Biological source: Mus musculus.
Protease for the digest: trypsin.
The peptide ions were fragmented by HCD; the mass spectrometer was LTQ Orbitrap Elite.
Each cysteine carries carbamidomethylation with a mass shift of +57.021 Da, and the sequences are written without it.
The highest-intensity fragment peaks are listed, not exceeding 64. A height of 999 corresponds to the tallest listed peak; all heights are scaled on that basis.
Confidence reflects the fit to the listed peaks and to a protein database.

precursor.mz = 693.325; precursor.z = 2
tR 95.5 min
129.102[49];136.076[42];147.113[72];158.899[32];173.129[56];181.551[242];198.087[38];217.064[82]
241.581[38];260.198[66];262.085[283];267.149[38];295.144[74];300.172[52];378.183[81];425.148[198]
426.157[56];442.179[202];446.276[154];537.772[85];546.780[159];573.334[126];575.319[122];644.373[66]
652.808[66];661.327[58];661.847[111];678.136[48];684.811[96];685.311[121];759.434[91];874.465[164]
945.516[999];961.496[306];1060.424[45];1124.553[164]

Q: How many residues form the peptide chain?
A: 11 residues in total.

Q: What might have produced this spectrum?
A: M(+15.99)NYSDAIEWLK
Match confidence: 99%

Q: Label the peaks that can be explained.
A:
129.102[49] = y1-H2O;136.076[42] = immonium Y;147.113[72] = y1;158.899[32] = unknown;173.129[56] = unknown;181.551[242] = unknown;198.087[38] = b2-CH4SO;217.064[82] = unknown
241.581[38] = unknown;260.198[66] = y2;262.085[283] = b2;267.149[38] = unknown;295.144[74] = unknown;300.172[52] = unknown;378.183[81] = unknown;425.148[198] = b3
426.157[56] = unknown;442.179[202] = unknown;446.276[154] = y3;537.772[85] = unknown;546.780[159] = unknown;573.334[126] = unknown;575.319[122] = y4;644.373[66] = unknown
652.808[66] = unknown;661.327[58] = parent-CH4SO^2+;661.847[111] = unknown;678.136[48] = unknown;684.811[96] = parent-NH3^2+;685.311[121] = parent-NH3^2+ iso1;759.434[91] = y6;874.465[164] = y7
945.516[999] = unknown;961.496[306] = y8;1060.424[45] = unknown;1124.553[164] = y9

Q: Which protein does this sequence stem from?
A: Asparagine--tRNA ligase, cytoplasmic (Nars1, Q8BP47), residues 402 to 412.

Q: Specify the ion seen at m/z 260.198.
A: The signal at m/z 260.198 is annotated y2: the last 2 residues (LK), charge 1+.